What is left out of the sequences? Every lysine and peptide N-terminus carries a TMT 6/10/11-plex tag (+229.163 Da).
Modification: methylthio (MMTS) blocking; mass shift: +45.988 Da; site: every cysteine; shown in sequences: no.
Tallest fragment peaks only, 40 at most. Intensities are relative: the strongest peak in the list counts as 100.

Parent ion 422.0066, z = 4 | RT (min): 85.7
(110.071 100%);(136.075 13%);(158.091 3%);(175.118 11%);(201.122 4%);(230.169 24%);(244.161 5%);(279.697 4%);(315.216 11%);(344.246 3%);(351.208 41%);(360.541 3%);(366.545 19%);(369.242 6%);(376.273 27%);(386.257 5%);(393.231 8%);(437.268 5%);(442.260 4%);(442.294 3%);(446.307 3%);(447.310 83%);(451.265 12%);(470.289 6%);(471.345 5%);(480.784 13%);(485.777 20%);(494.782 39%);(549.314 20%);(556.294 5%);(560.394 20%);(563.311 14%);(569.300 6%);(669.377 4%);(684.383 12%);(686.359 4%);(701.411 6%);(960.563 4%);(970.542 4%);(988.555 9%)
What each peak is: y1 376.273, y2 447.310, y3 560.394, b2(2+) 244.161, b4 701.411, b4(2+) 351.208, b6(2+) 451.265, b7 988.555, b7(2+) 494.782, b8(2+) 563.311, b2-NH3 470.289, b4-NH3 684.383, b6-H2O(2+) 442.260, b7-H2O 970.542, b7-H2O(2+) 485.777, a7 960.563, int(TV) 201.122, immonium H 110.071, whole tag 230.169
Likeliest peptide: RTVDLSSHLAK, probability 0.99
Modifications: only the fixed ones | Molecular formula: C68[13C]8H131N19[15N]2O21 | Monoisotopic mass: 1684.0037 Da | Intensity explained: 74% | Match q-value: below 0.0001 | Order not fixed by the main ion series: R1-T2, V3-D4, L5-S6

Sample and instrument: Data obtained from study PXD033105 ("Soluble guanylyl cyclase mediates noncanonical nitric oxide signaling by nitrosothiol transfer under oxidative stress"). Species in the dataset: Mus musculus and Rattus norvegicus. The enzyme used for digestion was trypsin. These spectra were measured on Q Exactive HF.